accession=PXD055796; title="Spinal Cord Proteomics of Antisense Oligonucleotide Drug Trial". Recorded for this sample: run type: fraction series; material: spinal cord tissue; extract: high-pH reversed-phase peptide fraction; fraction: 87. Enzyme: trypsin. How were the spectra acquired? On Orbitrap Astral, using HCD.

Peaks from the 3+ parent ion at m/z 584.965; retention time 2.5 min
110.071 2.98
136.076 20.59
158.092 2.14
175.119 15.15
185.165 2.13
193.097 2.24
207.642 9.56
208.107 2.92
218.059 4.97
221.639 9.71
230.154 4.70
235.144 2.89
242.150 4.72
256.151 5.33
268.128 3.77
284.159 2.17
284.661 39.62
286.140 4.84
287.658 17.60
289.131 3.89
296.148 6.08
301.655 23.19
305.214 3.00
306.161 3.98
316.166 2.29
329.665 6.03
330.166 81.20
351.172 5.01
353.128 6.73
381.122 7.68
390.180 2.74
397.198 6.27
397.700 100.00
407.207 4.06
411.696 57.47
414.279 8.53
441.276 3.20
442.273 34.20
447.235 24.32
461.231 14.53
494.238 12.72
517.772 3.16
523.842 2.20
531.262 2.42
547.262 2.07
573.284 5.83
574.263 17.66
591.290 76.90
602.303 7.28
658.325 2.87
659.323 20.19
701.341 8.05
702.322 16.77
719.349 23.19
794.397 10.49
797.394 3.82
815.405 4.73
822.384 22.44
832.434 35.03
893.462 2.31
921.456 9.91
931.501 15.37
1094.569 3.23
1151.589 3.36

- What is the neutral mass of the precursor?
  Take the m/z, subtract 1.00728, multiply what remains by 3, and you get 1751.873 Da.

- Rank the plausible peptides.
  [TMTpro]-HC[Carbamidomethyl]GYVLQPSTMR
How sure: 99%

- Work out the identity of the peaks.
  175.119 y1; 306.161 y2; 407.207 y3; 494.238 y4; 591.290 y5; 296.148 y5++; 719.349 y6; 832.434 y7; 931.501 y8; 1094.569 y9; 1151.589 y10; 442.273 b1; 221.639 b1++; 602.303 b2; 301.655 b2++; 659.323 b3; 330.166 b3++; 822.384 b4; 411.696 b4++; 921.456 b5; 461.231 b5++; 517.772 b6++; 158.092 y1-NH3; 289.131 y2-NH3; 390.180 y3-NH3; 573.284 y5-H2O; 574.263 y5-NH3; 701.341 y6-H2O; 702.322 y6-NH3; 351.172 y6-H2O++; 815.405 y7-NH3; 414.279 a1; 794.397 a4; 893.462 a5; 218.059 C[Carbamidomethyl]G internal; 242.150 LQ internal; 268.128 PST-H2O internal; 286.140 PST internal; 381.122 C[Carbamidomethyl]GY internal; 110.071 immonium H; 136.076 immonium Y; 305.214 cleaved tag

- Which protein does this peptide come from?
  1-phosphatidylinositol 4,5-bisphosphate phosphodiesterase gamma-1 (PLCG1, P19174), residues 1059 to 1070.

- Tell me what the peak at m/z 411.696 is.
  m/z 411.696 is labelled b4++, which refers to the first 4 residues (HCGY), charge 2+.

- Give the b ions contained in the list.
  b1, b2, b3, b4, b5 and b6.